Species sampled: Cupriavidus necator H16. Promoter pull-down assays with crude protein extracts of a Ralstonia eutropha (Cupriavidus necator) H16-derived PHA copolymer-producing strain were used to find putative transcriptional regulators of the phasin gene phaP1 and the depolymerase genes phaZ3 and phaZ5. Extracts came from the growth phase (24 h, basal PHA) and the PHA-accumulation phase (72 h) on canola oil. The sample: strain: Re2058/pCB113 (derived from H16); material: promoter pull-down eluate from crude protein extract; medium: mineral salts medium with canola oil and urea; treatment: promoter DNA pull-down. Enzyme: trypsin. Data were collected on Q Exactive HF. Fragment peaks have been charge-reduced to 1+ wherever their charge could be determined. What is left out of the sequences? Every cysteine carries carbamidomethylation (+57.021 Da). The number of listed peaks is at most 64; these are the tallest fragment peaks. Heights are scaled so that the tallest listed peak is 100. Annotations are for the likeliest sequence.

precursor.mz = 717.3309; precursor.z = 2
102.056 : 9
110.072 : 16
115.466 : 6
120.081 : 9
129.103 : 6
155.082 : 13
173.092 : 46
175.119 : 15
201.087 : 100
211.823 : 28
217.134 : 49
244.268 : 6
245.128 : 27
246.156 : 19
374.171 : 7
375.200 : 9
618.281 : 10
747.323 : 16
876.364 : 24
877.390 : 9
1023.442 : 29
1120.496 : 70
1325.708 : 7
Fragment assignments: 201.09 b2 | 1120.50 y9 | 217.13 internal-PF-CO | 173.09 a2 | 1023.44 y8 | 245.13 internal-PF | 876.36 y7 | 246.16 y2 | 747.32 y6 | 175.12 y1 | 618.28 y5 | 120.08 F immonium | 102.06 E immonium | 375.20 y3 | 374.17 y6^2
Assignment: AELPFEEQDEAR [firm, 99%]
Chemical formula: C61H92N16O24
Theoretical neutral mass: 1432.6470 Da
Error: +0.1 ppm
Intensity explained: 83%
Cleavages seen: 9 of 11
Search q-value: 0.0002
Organism: Cupriavidus necator